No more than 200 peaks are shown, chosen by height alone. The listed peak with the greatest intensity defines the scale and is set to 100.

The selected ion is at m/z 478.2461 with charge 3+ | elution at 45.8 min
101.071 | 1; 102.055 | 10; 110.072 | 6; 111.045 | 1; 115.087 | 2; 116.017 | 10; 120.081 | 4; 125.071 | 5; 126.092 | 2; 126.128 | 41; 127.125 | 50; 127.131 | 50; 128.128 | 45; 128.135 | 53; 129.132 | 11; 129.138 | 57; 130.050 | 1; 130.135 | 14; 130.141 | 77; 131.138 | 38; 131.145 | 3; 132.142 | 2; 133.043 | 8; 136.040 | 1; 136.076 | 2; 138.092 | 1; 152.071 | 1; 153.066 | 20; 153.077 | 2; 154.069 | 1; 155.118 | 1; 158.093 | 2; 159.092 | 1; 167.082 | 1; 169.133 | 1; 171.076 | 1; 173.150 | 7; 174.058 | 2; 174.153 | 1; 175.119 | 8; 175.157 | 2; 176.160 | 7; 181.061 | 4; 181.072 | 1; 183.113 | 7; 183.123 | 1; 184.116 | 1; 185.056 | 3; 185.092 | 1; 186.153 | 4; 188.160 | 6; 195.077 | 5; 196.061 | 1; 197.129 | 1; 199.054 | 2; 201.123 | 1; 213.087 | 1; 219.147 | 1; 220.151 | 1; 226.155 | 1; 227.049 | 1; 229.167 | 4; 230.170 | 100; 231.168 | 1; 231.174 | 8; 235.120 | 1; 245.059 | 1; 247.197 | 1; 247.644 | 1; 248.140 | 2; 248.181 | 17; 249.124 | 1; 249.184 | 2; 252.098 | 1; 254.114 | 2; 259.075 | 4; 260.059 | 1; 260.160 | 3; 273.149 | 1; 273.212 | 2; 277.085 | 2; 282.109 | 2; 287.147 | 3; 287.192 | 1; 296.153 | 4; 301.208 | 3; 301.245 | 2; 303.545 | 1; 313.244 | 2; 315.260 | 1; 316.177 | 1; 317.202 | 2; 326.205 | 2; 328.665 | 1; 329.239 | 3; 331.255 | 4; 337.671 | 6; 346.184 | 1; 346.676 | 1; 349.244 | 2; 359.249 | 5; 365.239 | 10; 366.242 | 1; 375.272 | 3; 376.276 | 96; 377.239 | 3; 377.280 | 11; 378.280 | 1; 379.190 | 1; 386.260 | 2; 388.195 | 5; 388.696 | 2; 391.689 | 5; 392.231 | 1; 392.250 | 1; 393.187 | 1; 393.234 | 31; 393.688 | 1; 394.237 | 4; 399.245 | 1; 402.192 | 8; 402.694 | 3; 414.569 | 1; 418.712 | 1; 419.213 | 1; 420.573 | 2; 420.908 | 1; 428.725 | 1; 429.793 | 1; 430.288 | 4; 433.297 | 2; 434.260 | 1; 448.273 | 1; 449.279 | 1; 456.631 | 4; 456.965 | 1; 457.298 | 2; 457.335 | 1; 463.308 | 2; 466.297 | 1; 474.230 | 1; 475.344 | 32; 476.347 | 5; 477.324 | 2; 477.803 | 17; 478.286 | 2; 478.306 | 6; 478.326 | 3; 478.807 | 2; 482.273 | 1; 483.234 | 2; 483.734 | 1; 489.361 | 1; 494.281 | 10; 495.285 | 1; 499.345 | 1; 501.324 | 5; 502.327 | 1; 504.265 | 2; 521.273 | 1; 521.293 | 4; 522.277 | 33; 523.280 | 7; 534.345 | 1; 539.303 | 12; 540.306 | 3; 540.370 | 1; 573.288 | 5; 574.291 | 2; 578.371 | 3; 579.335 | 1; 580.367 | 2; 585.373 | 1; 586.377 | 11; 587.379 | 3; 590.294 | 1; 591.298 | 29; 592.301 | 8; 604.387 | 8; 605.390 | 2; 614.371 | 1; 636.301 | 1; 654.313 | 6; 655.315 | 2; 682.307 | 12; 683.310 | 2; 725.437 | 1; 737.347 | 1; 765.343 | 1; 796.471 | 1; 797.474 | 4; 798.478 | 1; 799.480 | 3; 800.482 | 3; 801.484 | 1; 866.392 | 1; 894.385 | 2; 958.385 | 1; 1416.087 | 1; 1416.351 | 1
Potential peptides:
1) [TMT6plex]-YEC[Carbamidomethyl]M[Oxidation]EVK[TMT6plex] | 0.99
Modifications: a TMT 6/10/11-plex tag on the N-terminus, carbamidomethylation on C3, oxidation on M4 and a TMT 6/10/11-plex tag on K7
Molecular formula: C56[13C]8H103N11[15N]2O19S2
Calculated mass: 1431.7144 Da
Matched intensity: 68%
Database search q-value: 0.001
Observed mass: 1431.716 Da
Identified fragments: {"102.055": "E immonium", "126.128": "reporter", "127.125": "reporter", "127.131": "reporter", "128.128": "reporter", "128.135": "reporter", "129.132": "reporter", "129.138": "reporter", "130.135": "reporter", "130.141": "reporter", "131.138": "reporter", "131.145": "reporter", "132.142": "reporter isotope", "133.043": "C(cam) immonium", "136.076": "Y immonium", "230.170": "cleaved tag", "231.174": "cleaved tag isotope", "359.249": "y1-NH3", "365.239": "a1", "366.242": "a1 isotope", "376.276": "y1", "377.280": "y1 isotope", "378.280": "y1 2nd isotope", "393.234": "b1", "394.237": "b1 isotope", "457.335": "y2-H2O", "475.344": "y2", "476.347": "y2 isotope", "494.281": "a2", "495.285": "a2 isotope", "504.265": "b2-H2O", "522.277": "b2", "523.280": "b2 isotope", "586.377": "y3-H2O", "587.379": "y3-H2O isotope", "604.387": "y3", "605.390": "y3 isotope", "654.313": "a3", "655.315": "a3 isotope", "682.307": "b3", "683.310": "b3 isotope", "765.343": "b4-CH4SO", "894.385": "b5-CH4SO", "958.385": "b5"}

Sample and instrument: Taxon: Emiliania huxleyi. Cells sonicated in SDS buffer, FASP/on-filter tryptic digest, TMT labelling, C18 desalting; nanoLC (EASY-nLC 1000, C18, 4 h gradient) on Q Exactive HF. Enzymatic digestion was performed using trypsin. Instrument: Q Exactive HF; fragmentation: HCD.